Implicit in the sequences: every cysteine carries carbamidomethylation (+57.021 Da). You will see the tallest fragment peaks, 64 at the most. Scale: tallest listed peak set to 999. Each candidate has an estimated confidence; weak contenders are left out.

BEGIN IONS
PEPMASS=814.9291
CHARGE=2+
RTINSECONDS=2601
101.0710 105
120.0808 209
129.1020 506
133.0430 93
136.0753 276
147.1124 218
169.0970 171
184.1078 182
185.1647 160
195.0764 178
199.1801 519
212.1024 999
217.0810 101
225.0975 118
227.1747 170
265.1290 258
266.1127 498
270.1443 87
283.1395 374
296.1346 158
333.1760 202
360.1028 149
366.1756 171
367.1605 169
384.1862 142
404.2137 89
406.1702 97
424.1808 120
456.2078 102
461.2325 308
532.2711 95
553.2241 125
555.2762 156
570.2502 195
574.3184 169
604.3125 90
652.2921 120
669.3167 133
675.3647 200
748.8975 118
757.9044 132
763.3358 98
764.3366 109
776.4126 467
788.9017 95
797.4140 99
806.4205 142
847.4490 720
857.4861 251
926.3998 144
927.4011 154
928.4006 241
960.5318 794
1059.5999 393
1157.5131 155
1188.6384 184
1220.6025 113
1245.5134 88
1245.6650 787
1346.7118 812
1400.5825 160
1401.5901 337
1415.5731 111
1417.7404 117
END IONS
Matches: no peptide assigned

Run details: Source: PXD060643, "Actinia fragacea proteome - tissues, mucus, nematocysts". Sample from Actinia fragacea. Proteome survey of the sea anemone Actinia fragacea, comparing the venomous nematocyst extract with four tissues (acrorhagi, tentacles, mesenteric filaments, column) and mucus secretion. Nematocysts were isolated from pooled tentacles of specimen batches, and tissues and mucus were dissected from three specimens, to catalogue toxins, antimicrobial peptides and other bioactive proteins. Sample conditions: material: nematocysts; extract: SDT buffer protein extract, trypsin digest. Digestion: trypsin. The mass spectrometer used for acquisition was Q Exactive HF.